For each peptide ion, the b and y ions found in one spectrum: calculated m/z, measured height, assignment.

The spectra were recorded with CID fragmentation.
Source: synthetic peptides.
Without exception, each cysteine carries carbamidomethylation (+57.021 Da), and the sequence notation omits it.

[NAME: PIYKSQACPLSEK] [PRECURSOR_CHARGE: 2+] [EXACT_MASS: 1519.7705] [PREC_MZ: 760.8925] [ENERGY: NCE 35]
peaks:
(276.155, 2) [y2]
(359.200, 1) [b6^2+]
(363.187, 10) [y3]
(367.181, 1) [y6^2+]
(374.207, 13) [b3]
(466.729, 1) [y8^2+]
(476.271, 2) [y4]
(502.302, 16) [b4]
(510.245, 1) [y9^2+]
(523.260, 1) [b9^2+]
(573.324, 37) [y5]
(574.292, 14) [y10^2+]
(579.802, 2) [b10^2+]
(589.334, 8) [b5]
(623.318, 1) [b11^2+]
(655.824, 70) [y11^2+]
(687.840, 5) [b12^2+]
(712.366, 9) [y12^2+]
(717.393, 21) [b6]
(733.355, 26) [y6]
(788.430, 13) [b7]
(804.392, 26) [y7]
(932.451, 18) [y8]
(948.461, 27) [b8]
(1019.483, 100) [y9]
(1045.514, 1) [b9]
(1147.578, 23) [y10]
(1158.598, 13) [b10]
(1245.630, 6) [b11]
(1310.641, 18) [y11]
(1374.672, 5) [b12]
(1423.725, 1) [y12]

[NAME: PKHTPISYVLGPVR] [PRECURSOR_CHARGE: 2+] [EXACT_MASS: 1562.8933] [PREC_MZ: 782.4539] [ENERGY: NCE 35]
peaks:
(226.155, 2) [b2]
(274.187, 3) [y2]
(363.214, 3) [b3]
(371.240, 3) [y3]
(381.219, 1) [b7^2+]
(402.242, 1) [y7^2+]
(428.262, 10) [y4]
(464.262, 16) [b4]
(502.300, 7) [y9^2+]
(512.285, 1) [b9^2+]
(541.346, 7) [y5]
(550.827, 2) [y10^2+]
(561.314, 27) [b5]
(597.338, 1) [b11^2+]
(601.351, 3) [y11^2+]
(640.414, 6) [y6]
(645.864, 1) [b12^2+]
(669.880, 42) [y12^2+]
(674.398, 2) [b6]
(695.398, 2) [b13^2+]
(733.928, 9) [y13^2+]
(761.430, 4) [b7]
(803.477, 3) [y7]
(890.509, 6) [y8]
(924.494, 2) [b8]
(1003.594, 43) [y9]
(1023.562, 2) [b9]
(1100.646, 100) [y10]
(1136.646, 6) [b10]
(1193.668, 2) [b11]
(1201.694, 28) [y11]
(1290.720, 1) [b12]
(1338.753, 23) [y12]
(1389.789, 3) [b13]
(1466.848, 1) [y13]

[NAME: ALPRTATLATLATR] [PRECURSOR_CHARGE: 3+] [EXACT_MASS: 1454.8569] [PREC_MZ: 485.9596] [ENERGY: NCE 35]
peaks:
(174.106, 1) [y3^2+]
(175.119, 8) [y1]
(185.128, 25) [b2]
(230.648, 2) [y4^2+]
(270.169, 1) [b5^2+]
(276.167, 21) [y2]
(281.171, 10) [y5^2+]
(282.181, 3) [b3]
(305.687, 3) [b6^2+]
(316.690, 9) [y6^2+]
(347.204, 100) [y3]
(356.211, 12) [b7^2+]
(373.232, 4) [y7^2+]
(412.753, 42) [b8^2+]
(423.756, 4) [y8^2+]
(438.282, 2) [b4]
(448.272, 81) [b9^2+]
(459.274, 5) [y9^2+]
(460.288, 33) [y4]
(498.795, 40) [b10^2+]
(539.330, 2) [b5]
(555.338, 49) [b11^2+]
(561.336, 61) [y5]
(590.856, 25) [b12^2+]
(610.367, 5) [b6]
(632.373, 27) [y6]
(636.375, 83) [y12^2+]
(641.380, 20) [b13^2+]
(692.917, 1) [y13^2+]
(711.415, 17) [b7]
(745.457, 3) [y7]
(824.499, 13) [b8]
(846.504, 1) [y8]
(895.536, 7) [b9]
(996.584, 2) [b10]
(1018.589, 1) [y10]

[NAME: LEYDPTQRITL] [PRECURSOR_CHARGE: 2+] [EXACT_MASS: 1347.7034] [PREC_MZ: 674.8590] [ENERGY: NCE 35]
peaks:
(233.150, 15) [y2]
(243.134, 27) [b2]
(346.234, 1) [y3]
(366.224, 1) [y6^2+]
(406.197, 13) [b3]
(414.751, 25) [y7^2+]
(472.264, 2) [y8^2+]
(502.246, 26) [b8^2+]
(502.335, 26) [y4]
(521.224, 34) [b4]
(553.796, 49) [y9^2+]
(558.788, 35) [b9^2+]
(609.312, 100) [b10^2+]
(618.277, 12) [b5]
(618.317, 12) [y10^2+]
(630.393, 10) [y5]
(719.325, 3) [b6]
(731.441, 4) [y6]
(828.494, 82) [y7]
(847.383, 8) [b7]
(943.521, 33) [y8]
(1003.484, 10) [b8]
(1106.584, 32) [y9]
(1116.568, 45) [b9]
(1217.616, 1) [b10]
(1235.627, 1) [y10]

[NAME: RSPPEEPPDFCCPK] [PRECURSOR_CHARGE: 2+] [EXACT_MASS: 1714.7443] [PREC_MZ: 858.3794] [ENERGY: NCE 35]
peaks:
(244.140, 4) [b2]
(244.166, 4) [y2]
(341.193, 1) [b3]
(397.196, 1) [b7^2+]
(404.196, 11) [y3]
(438.246, 2) [b4]
(445.722, 1) [b8^2+]
(462.191, 1) [y7^2+]
(564.227, 7) [y4]
(567.289, 27) [b5]
(575.239, 1) [y9^2+]
(576.770, 3) [b10^2+]
(656.785, 2) [b11^2+]
(688.286, 1) [y11^2+]
(696.331, 100) [b6]
(711.295, 90) [y5]
(736.800, 6) [b12^2+]
(736.813, 6) [y12^2+]
(785.327, 2) [b13^2+]
(793.384, 5) [b7]
(826.322, 5) [y6]
(890.437, 2) [b8]
(923.375, 7) [y7]
(1005.464, 91) [b9]
(1020.428, 94) [y8]
(1149.470, 10) [y9]
(1152.532, 10) [b10]
(1278.513, 1) [y10]
(1312.563, 12) [b11]
(1375.566, 4) [y11]
(1472.593, 39) [b12]
(1472.618, 39) [y12]
(1559.651, 4) [y13]

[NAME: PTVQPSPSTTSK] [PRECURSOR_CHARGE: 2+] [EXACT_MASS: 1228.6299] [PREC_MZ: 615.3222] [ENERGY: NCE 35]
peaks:
(199.108, 3) [b2]
(234.145, 1) [y2]
(298.176, 4) [b3]
(335.193, 1) [y3]
(354.182, 1) [y7^2+]
(402.709, 1) [y8^2+]
(426.235, 23) [b4]
(436.240, 1) [y4]
(466.738, 1) [y9^2+]
(516.272, 1) [y10^2+]
(523.272, 2) [y5]
(523.287, 2) [b5]
(566.796, 1) [y11^2+]
(610.320, 1) [b6]
(620.325, 2) [y6]
(707.357, 3) [y7]
(707.372, 3) [b7]
(794.404, 1) [b8]
(804.410, 100) [y8]
(895.452, 1) [b9]
(932.468, 9) [y9]
(996.500, 1) [b10]
(1031.537, 11) [y10]
(1083.532, 1) [b11]
(1132.584, 2) [y11]

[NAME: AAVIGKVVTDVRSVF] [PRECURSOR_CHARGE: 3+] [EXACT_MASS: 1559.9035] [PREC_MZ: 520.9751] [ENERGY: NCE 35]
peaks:
(166.086, 7) [y1]
(242.150, 9) [b3]
(265.155, 1) [y2]
(304.182, 1) [y5^2+]
(320.213, 1) [b7^2+]
(352.187, 1) [y3]
(355.234, 8) [b4]
(361.695, 1) [y6^2+]
(369.747, 2) [b8^2+]
(412.219, 7) [y7^2+]
(412.255, 7) [b5]
(420.271, 3) [b9^2+]
(461.753, 1) [y8^2+]
(477.785, 4) [b10^2+]
(508.288, 3) [y4]
(527.319, 1) [b11^2+]
(540.350, 1) [b6]
(575.335, 2) [y10^2+]
(603.846, 30) [y11^2+]
(607.356, 4) [y5]
(639.419, 5) [b7]
(648.885, 4) [b13^2+]
(660.388, 30) [y12^2+]
(698.420, 100) [b14^2+]
(709.922, 35) [y13^2+]
(722.383, 4) [y6]
(738.487, 4) [b8]
(745.440, 1) [y14^2+]
(823.431, 4) [y7]
(839.535, 1) [b9]
(922.499, 1) [y8]
(954.562, 1) [b10]
(1021.568, 1) [y9]
(1149.663, 1) [y10]

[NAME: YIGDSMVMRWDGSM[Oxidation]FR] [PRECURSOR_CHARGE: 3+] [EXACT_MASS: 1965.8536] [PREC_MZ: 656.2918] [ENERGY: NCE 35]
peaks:
(235.115, 1) [y3^2+]
(277.155, 5) [b2]
(307.142, 1) [y5^2+]
(322.187, 1) [y2]
(334.176, 1) [b3]
(449.203, 1) [b4]
(469.223, 1) [y3]
(527.246, 2) [b9^2+]
(535.745, 1) [y8^2+]
(536.235, 1) [b5]
(556.255, 1) [y4]
(601.266, 3) [y9^2+]
(613.276, 3) [y5]
(620.286, 1) [b10^2+]
(650.800, 1) [y10^2+]
(667.276, 1) [b6]
(677.800, 2) [b11^2+]
(706.310, 1) [b12^2+]
(716.320, 3) [y11^2+]
(728.303, 1) [y6]
(759.836, 7) [y12^2+]
(766.344, 1) [b7]
(817.350, 3) [y13^2+]
(823.344, 1) [b14^2+]
(845.860, 100) [y14^2+]
(896.878, 1) [b15^2+]
(897.384, 1) [b8]
(902.402, 3) [y15^2+]
(914.383, 1) [y7]
(1053.486, 1) [b9]
(1070.484, 1) [y8]
(1239.565, 1) [b10]

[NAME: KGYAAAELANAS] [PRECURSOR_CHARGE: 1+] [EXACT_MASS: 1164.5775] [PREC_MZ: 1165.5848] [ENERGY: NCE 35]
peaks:
(349.187, 1) [b3]
(420.224, 1) [b4]
(475.251, 1) [y5]
(491.261, 7) [b5]
(562.298, 9) [b6]
(604.294, 2) [y6]
(675.331, 3) [y7]
(691.341, 16) [b7]
(746.368, 1) [y8]
(804.425, 35) [b8]
(817.405, 1) [y9]
(875.462, 62) [b9]
(980.468, 1) [y10]
(989.505, 39) [b10]
(1037.490, 3) [y11]
(1060.542, 100) [b11]

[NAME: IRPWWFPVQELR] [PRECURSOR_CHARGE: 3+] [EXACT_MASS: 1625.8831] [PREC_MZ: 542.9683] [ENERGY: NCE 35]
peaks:
(175.119, 1) [y1]
(184.126, 1) [b3^2+]
(209.126, 1) [y3^2+]
(270.192, 2) [b2]
(273.156, 1) [y4^2+]
(277.166, 1) [b4^2+]
(288.203, 5) [y2]
(367.245, 1) [b3]
(370.206, 5) [b5^2+]
(371.216, 69) [y6^2+]
(417.246, 3) [y3]
(443.740, 100) [b6^2+]
(444.751, 23) [y7^2+]
(492.266, 14) [b7^2+]
(537.790, 1) [y8^2+]
(553.325, 1) [b4]
(605.830, 2) [b9^2+]
(630.830, 1) [y9^2+]
(644.373, 6) [y5]
(670.351, 3) [b10^2+]
(679.356, 8) [y10^2+]
(726.893, 1) [b11^2+]
(739.404, 14) [b5]
(741.425, 67) [y6]
(757.407, 3) [y11^2+]
(886.472, 27) [b6]
(888.494, 5) [y7]
(983.525, 1) [b7]
(1074.573, 1) [y8]
(1082.593, 1) [b8]

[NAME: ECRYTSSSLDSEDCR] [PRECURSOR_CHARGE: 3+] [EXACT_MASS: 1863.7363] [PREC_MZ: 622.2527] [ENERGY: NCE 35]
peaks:
(175.119, 1) [y1]
(290.081, 1) [b2]
(290.113, 1) [y4^2+]
(333.629, 3) [y5^2+]
(335.150, 16) [y2]
(355.650, 1) [b5^2+]
(391.143, 4) [y6^2+]
(399.166, 6) [b6^2+]
(442.682, 3) [b7^2+]
(446.182, 3) [b3]
(447.685, 8) [y7^2+]
(450.177, 28) [y3]
(486.198, 9) [b8^2+]
(491.201, 6) [y8^2+]
(534.717, 8) [y9^2+]
(542.740, 36) [b9^2+]
(578.233, 5) [y10^2+]
(579.219, 24) [y4]
(600.253, 54) [b10^2+]
(609.245, 2) [b4]
(643.770, 16) [b11^2+]
(666.251, 52) [y5]
(708.291, 7) [b12^2+]
(710.288, 6) [y12^2+]
(710.293, 6) [b5]
(765.804, 8) [b13^2+]
(781.278, 100) [y6]
(788.339, 2) [y13^2+]
(797.325, 5) [b6]
(845.820, 2) [b14^2+]
(868.354, 2) [y14^2+]
(884.357, 6) [b7]
(894.362, 13) [y7]
(971.389, 9) [b8]
(981.394, 6) [y8]
(1068.426, 2) [y9]
(1084.473, 4) [b9]
(1155.458, 1) [y10]
(1199.500, 1) [b10]
(1286.532, 1) [b11]

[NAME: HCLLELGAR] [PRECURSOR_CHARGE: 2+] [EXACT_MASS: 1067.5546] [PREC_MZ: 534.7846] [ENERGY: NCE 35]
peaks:
(175.119, 2) [y1]
(246.156, 5) [y2]
(298.097, 43) [b2]
(303.178, 7) [y3]
(327.157, 1) [b5^2+]
(383.699, 1) [b6^2+]
(386.240, 1) [y7^2+]
(411.181, 8) [b3]
(412.210, 2) [b7^2+]
(416.262, 27) [y4]
(447.729, 1) [b8^2+]
(466.255, 10) [y8^2+]
(524.265, 8) [b4]
(545.304, 18) [y5]
(653.308, 15) [b5]
(658.388, 44) [y6]
(766.392, 5) [b6]
(771.472, 100) [y7]
(823.413, 2) [b7]
(894.450, 3) [b8]
(931.503, 74) [y8]